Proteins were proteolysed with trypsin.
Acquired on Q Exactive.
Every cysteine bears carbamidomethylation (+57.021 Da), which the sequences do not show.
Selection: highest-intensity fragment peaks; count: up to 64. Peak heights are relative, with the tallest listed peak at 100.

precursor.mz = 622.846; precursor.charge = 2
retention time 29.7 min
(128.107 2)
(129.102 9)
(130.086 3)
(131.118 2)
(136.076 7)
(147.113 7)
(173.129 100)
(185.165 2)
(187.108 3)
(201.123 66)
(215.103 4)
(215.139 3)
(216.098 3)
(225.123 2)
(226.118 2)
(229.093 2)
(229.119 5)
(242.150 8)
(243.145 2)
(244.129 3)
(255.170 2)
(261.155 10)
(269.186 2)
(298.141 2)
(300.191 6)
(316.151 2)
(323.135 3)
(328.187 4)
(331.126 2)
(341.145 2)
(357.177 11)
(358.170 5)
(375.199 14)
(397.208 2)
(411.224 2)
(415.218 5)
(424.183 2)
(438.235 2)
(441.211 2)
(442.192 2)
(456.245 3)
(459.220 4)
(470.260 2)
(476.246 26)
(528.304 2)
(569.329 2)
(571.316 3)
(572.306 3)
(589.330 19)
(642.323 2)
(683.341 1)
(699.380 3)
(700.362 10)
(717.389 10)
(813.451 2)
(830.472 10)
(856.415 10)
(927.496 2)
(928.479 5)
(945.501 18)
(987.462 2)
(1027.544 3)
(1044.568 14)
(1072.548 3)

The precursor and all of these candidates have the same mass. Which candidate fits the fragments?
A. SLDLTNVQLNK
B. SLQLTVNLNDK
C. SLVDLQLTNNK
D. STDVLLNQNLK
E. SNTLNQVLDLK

C

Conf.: very strong, 99%
Annotation: 173.129 -> a2, 201.123 -> b2, 476.246 -> y4, 589.330 -> y5, 945.501 -> y8, 375.199 -> y3, 1044.568 -> y9, 357.177 -> int(DLQ), 717.389 -> y6, 261.155 -> y2, 830.472 -> y7, 700.362 -> y6-NH3, 129.102 -> y1-H2O, 242.150 -> int(LQ), 147.113 -> y1, 300.191 -> b3, 229.119 -> int(DL), 415.218 -> b4, 358.170 -> y3-NH3, 928.479 -> y8-NH3, 215.103 -> int(VD), 328.187 -> int(LVD), 459.220 -> y4-NH3, 187.108 -> int(VD-CO), 130.086 -> y1-NH3, 216.098 -> int(TN), 244.129 -> y2-NH3, 572.306 -> y5-NH3, 215.139 -> int(LT), 699.380 -> y6-H2O, 571.316 -> y5-H2O, 456.245 -> int(VDLQ), 1027.544 -> y9-NH3, 470.260 -> int(DLQL), 397.208 -> b4-H2O, 927.496 -> y8-H2O, 229.093 -> int(NN), 528.304 -> b5, 243.145 -> y2-H2O, 813.451 -> y7-NH3